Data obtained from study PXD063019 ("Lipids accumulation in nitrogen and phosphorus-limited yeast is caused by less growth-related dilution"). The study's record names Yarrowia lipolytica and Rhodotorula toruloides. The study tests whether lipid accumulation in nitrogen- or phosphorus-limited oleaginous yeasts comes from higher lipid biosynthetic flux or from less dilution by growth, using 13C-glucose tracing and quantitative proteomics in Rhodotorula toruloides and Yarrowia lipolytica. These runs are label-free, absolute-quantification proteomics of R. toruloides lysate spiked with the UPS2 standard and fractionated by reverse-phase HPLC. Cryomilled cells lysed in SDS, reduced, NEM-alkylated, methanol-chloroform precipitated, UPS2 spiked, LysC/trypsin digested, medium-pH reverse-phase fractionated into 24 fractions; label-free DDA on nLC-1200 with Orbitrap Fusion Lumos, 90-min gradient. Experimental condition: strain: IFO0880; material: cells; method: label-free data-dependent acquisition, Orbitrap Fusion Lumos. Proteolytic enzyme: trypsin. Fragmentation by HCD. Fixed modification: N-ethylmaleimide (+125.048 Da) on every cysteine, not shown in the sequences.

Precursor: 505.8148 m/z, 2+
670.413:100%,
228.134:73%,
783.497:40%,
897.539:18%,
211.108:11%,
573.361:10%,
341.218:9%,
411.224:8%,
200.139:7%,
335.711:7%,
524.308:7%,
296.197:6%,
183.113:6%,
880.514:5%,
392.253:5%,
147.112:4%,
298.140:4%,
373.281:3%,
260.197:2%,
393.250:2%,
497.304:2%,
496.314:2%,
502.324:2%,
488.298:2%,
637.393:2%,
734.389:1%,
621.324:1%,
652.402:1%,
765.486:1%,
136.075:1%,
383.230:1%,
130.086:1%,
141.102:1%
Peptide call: LNLPAELLK
Estimated probability: 0.99
PTMs: none
Elemental formula: C47H83N11O13
Intensity explained: 93%
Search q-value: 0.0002
Ions assigned:
147.112,y1 +K
260.197,y2 +L
373.281,y3 +L
502.324,y4 +E
573.361,y5 +A
670.413,y6 +P
335.711,y6²⁺
783.497,y7 +L
392.253,y7²⁺
897.539,y8 +N
228.134,b2 +LN
341.218,b3 +L
130.086,y1-NH3
652.402,y6-H2O
765.486,y7-H2O
880.514,y8-NH3
211.108,b2-NH3
621.324,b6-NH3
200.139,a2
497.304,prec-NH3²⁺
298.140,int. PAE
411.224,int. LPAE
524.308,int. PAELL